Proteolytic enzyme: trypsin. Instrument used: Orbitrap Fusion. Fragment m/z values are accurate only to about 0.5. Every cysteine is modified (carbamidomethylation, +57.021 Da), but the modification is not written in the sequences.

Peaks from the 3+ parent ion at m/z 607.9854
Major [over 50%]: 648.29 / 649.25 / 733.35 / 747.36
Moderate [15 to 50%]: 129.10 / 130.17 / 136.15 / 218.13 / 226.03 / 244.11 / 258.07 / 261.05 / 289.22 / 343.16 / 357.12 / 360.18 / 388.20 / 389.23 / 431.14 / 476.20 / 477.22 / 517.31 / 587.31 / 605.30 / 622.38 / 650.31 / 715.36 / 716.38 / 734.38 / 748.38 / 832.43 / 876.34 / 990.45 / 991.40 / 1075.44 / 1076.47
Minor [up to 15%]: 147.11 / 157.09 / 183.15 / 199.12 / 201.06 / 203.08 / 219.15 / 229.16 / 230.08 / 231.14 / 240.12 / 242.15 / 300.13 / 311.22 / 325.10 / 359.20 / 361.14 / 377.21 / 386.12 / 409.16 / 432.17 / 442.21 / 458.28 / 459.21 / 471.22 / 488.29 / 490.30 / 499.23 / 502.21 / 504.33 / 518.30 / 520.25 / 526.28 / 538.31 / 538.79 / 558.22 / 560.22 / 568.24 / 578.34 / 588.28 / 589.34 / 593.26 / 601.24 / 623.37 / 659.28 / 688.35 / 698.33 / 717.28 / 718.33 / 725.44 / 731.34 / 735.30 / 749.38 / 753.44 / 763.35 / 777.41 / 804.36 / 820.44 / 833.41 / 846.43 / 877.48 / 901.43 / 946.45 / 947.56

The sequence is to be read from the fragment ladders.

Charge 3+ and m/z 607.9854 put the neutral mass of the precursor at 1820.934 Da.

The y series is read from the C-terminus and starts from water plus a proton (19.018):
y1 147.11: +128.09 = K/Q
y2 218.13: +71.02 = A
y3 289.22: +71.09 = A
y4 388.20: +98.98 = V
y5 517.31: +129.11 = E
y6 648.29: +130.98 = M
y7 747.36: +99.07 = V
y8 876.34: +128.98 = E
y9 990.45: +114.11 = N
Remainder from the last y ion to MH+: 831.49 = a stretch that the mass alone does not identify

b series, read from the N-terminus, beginning at a proton (1.007):
b? 377.21: +376.20 = a stretch that the mass alone does not identify
b? 476.20: +98.99 = V
b? 605.30: +129.10 = E
b? 733.35: +128.05 = K/Q
b? 832.43: +99.08 = V
b? 946.45: +114.02 = N
b? 1075.44: +128.99 = E

These steps get as far as {376.20}VE(K/Q)VNEVMEVAA(K/Q), leaving the gaps open.

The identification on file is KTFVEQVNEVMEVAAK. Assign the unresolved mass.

KTF accounts for the 376.20 gap (calc. 376.211).
Its calculated mass is 1820.934 Da, and the precursor gives 1820.934.

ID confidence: near certain, 99%
Fragment assignments:
y6	648.29
b6	733.35
y7	747.36
y6 13C	649.25
b5	605.30
y3	289.22
y5	517.31
y2	218.13
y4	388.20
b4	476.20
b7	832.43
y9	990.45
b3-17	360.18
y1-18	129.10
b5-18	587.31
y9 13C	991.40
y8	876.34
b9	1075.44
b6-18	715.36
b4-17	459.21
y1	147.11
y5-18	499.23
y2-17	201.06
b3	377.21
y8 13C	877.48
y5 13C	518.30
b7 13C	833.41
b8	946.45
b3-18	359.20
b9^2+	538.31
b4-18	458.28